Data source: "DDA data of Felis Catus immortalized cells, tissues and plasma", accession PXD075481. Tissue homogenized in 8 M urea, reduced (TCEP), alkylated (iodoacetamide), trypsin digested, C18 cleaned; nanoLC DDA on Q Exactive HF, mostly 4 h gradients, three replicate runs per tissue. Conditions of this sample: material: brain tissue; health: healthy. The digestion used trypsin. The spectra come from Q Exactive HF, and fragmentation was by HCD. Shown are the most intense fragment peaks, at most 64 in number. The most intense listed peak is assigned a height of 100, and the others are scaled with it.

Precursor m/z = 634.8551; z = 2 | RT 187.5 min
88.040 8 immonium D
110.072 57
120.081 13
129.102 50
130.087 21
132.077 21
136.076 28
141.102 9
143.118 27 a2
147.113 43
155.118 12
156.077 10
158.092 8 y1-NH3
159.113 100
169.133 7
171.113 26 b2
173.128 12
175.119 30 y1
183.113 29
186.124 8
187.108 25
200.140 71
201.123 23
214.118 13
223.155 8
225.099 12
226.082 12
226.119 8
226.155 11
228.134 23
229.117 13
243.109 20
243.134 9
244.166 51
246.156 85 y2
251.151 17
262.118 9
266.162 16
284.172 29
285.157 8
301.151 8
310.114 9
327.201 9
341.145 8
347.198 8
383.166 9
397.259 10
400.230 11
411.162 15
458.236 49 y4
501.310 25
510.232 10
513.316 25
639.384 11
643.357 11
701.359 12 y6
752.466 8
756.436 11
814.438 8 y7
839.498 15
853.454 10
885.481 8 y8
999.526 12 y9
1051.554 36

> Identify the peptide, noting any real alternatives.
GIVNAIKDPDAR
Est. probability: 98%
Probably co-isolated: SVNQSLLELHK (2+), giving y1 147.113, b2 187.108, y2 284.172, b3 301.151, y3 397.259, y5 639.384, y6 752.466, y7 839.498